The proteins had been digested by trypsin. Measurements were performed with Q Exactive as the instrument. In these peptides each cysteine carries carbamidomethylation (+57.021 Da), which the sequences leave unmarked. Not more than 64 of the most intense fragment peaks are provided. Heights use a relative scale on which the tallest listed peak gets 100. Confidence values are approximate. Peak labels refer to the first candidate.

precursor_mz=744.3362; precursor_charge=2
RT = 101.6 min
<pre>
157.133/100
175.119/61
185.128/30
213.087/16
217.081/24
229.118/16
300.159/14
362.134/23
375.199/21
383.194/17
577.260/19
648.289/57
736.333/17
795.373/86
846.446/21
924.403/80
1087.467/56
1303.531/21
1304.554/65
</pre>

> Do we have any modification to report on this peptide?
No, none.

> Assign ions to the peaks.
157.133: a2 | 175.119: y1 | 185.128: b2 | 217.081: internal-DT | 229.118: internal-ID | 300.159: b3 | 375.199: y3 | 383.194: b4-H2O | 577.260: y5 | 648.289: y6 | 795.373: y7 | 924.403: y8 | 1087.467: y9 | 1303.531: y11

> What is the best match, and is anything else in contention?
1. AIDTYEFASDAER [0.99]